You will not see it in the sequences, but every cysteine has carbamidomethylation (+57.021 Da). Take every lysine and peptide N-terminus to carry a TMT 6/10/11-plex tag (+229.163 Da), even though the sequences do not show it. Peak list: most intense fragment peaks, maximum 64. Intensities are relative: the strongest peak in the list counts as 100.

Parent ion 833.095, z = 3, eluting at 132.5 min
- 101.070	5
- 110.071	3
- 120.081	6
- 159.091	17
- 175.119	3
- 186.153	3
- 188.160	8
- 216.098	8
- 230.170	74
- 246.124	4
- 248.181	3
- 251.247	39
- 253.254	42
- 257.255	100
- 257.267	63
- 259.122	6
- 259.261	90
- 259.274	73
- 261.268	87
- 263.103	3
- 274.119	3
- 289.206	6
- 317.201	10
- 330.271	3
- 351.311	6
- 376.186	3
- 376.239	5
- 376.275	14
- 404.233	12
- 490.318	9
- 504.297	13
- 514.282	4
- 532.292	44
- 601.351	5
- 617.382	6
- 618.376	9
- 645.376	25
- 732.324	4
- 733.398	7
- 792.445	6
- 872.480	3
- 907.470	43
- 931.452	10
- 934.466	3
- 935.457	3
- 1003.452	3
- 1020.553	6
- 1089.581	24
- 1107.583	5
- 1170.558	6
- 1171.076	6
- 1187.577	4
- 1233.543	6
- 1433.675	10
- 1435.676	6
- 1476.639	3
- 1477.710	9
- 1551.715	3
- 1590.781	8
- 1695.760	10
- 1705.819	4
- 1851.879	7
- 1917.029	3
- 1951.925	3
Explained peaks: immonium Q (101.070); immonium F (120.081); immonium W (159.091); intact tag (230.170); a1 (289.206); b1 (317.201); IFD internal (376.186); a2 (376.239); y1 (376.275); b2 (404.233); y2 (490.318); a3 (504.297); b3-H2O (514.282); b3 (532.292); y3-NH3 (601.351); a4 (617.382); y3 (618.376); b4 (645.376); y4 (733.398); b5 (792.445); y5-NH3 (872.480); b6 (907.470); b14-H2O++ (931.452); b7 (1020.553); y7 (1089.581); b8 (1107.583); y8-NH3 (1187.577); y10 (1477.710); y12 (1705.819)
Rank 1: SSQIFDLSWDAERDQNK
Reliability: very high
Not ruled out: none
Molecular formula: C103[13C]8H171N27[15N]2O36
Monoisotopic mass: 2496.2651 Da

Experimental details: In terms of species, the sample is from Mytilus galloprovincialis. Conditions of this sample: material: oocytes; multiplexed conditions: seawater control, DMSO 1.5 M, ethylene glycol 1.5 M, each cryoprotectant with flash freezing or monitored slow freezing; fraction: 5. Digestion protease: trypsin. Acquired on LTQ Orbitrap Elite.